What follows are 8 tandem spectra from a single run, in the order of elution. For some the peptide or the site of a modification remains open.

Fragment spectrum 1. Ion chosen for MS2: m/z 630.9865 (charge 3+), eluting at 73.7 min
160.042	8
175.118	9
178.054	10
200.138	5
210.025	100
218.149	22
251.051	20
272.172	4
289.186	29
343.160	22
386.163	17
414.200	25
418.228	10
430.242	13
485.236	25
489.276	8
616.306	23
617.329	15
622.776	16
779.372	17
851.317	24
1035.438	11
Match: AANLKQSAAQQYADASPR selected as M+1
Chance of being right: 90%
Lower-ranked matches: none close
PTMs: none
Formula: C79H128N26O28
Theoretical neutral mass: 1888.9391 Da
Peak labels: 175.12 y1; 272.17 y2; 430.24 y4; 616.31 y6; 779.37 y7

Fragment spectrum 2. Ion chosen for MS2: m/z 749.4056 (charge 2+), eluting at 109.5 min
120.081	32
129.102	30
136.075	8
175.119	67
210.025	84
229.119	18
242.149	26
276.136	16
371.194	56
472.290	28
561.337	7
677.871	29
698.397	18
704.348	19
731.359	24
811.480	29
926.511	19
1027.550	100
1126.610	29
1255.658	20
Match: AAVEVTDLHTAITR selected as M+1
Chance of being right: 99%
Lower-ranked matches: none close
PTMs: none
Formula: C64H109N19O22
Theoretical neutral mass: 1495.7995 Da
Peak labels: 175.12 y1; 229.12 int(VE); 242.15 b3; 371.19 b4; 561.34 y5; 677.87 y12(2+); 698.40 y6; 811.48 y7; 926.51 y8; 1027.55 y9; 1126.61 y10; 1255.66 y11

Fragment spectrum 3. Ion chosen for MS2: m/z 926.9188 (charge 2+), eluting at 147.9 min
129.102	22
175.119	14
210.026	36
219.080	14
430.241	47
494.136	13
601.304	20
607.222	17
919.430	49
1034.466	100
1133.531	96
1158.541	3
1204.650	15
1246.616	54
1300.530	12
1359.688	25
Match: MSDC[Carbamidomethyl]LLVDGNFGNPASR
Chance of being right: 85%
Lower-ranked matches: none close
PTMs: carbamidomethylation on C4
Formula: C76H121N23O27S2
Theoretical neutral mass: 1851.8244 Da
Peak labels: 175.12 y1; 219.08 b2; 430.24 y4; 494.14 b4; 601.30 y6; 607.22 b5; 919.43 y9; 1034.47 y10; 1133.53 y11; 1246.62 y12; 1359.69 y13

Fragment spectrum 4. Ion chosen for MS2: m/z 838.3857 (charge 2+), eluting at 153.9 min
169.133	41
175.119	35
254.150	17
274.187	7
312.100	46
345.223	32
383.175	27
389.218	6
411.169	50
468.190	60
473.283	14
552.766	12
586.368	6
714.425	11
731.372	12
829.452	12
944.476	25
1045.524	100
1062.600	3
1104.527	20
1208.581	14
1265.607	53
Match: C[Pyro-carbamidomethyl]APVGYTDDQLQAVR
Chance of being right: 75%
Lower-ranked matches: none close
Peak labels: 175.12 y1; 254.15 int(PVG); 274.19 y2; 312.10 b3; 345.22 y3; 383.18 a4; 411.17 b4; 468.19 b5; 473.28 y4; 586.37 y5; 714.43 y6; 731.37 y13(2+); 829.45 y7; 944.48 y8; 1045.52 y9; 1208.58 y10; 1265.61 y11

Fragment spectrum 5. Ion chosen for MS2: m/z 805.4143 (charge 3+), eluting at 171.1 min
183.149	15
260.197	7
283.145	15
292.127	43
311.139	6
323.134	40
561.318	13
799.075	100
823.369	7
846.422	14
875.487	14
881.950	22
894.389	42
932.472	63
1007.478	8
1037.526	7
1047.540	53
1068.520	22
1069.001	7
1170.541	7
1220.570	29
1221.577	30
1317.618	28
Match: QPNPLTAEQEAEYRAAIAAELK selected as M+1
Chance of being right: 45%
Lower-ranked matches: QPN[Deamidated]PLTAEQEAEYRAAIAAELK (10%); Q[Deamidated]PNPLTAEQEAEYRAAIAAELK (5%)
The extra dalton could be deamidation or an isotope peak.
Peak labels for the leading candidate: 260.20 y2; 323.13 b3-NH3; 799.08 p-H2O(3+); 846.42 y15(2+); 881.95 y16(2+); 932.47 y17(2+); 1037.53 y19(2+); 1068.52 b20-H2O(2+); 1069.00 b20-NH3(2+)

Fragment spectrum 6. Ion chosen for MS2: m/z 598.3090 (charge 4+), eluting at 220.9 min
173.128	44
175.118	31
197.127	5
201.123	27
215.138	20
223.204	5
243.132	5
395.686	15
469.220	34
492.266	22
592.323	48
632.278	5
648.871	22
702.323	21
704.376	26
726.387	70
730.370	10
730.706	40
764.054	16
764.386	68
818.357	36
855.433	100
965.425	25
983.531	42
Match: VTC[Carbamidomethyl]RDWFQLSLKEGFTVFR selected as M+1
Chance of being right: 99%
Lower-ranked matches: none close
PTMs: carbamidomethylation on C3
Formula: C110H165N29O29S
Theoretical neutral mass: 2388.2049 Da
Peak labels: 173.13 a2; 175.12 y1; 201.12 b2; 492.27 y8(2+); 592.32 y10(2+); 632.28 b5; 648.87 y11(2+); 704.38 y12-NH3(2+); 726.39 y6; 730.37 y17(3+); 730.71 y17(3+) M+1; 764.05 y18(3+); 764.39 y18(3+) M+1; 818.36 b6; 855.43 y7; 965.43 b7; 983.53 y8

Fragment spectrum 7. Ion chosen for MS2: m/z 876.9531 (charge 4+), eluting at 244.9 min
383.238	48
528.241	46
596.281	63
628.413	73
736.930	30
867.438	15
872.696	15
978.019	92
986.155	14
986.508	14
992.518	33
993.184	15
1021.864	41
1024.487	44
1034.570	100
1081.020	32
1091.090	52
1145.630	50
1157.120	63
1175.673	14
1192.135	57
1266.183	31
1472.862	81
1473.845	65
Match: PNTQSPYNAFAMLLSSNGHPVTPAELHGLLIGR selected as M+2
Chance of being right: 85%
Lower-ranked matches: none close
PTMs: none
Formula: C156H244N44O46S
Theoretical neutral mass: 3501.7827 Da
Peak labels: 383.24 y7(2+); 528.24 b5; 628.41 y6; 736.93 y14(2+); 978.02 y19(2+); 992.52 y28(3+); 1034.57 y20(2+); 1091.09 y21(2+); 1175.67 y11; 1192.14 y23(2+); 1472.86 y14

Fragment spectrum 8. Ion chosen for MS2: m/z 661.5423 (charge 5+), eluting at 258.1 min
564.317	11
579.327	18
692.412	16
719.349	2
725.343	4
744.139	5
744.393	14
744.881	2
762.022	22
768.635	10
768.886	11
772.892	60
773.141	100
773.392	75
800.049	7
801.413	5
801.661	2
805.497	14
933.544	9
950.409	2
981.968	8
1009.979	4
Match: TLDTFRSDLDALRDAIAEGDGHQLLGVFTR selected as M+1
Chance of being right: 60%
Lower-ranked matches: none close
Peak labels: 564.32 y10(2+); 579.33 y5; 692.41 y6; 805.50 y7; 933.54 y8

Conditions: The sample analysed here came from Pseudomonas putida KT2440. Conditions of this sample: strain: PaW85 (KT2440 isogenic); material: whole cells; genotype: truA deletion; medium: M9 glucose + casamino acids; time: mid-log phase. Enzyme used for proteolysis: trypsin. The measurements were made on LTQ Orbitrap XL.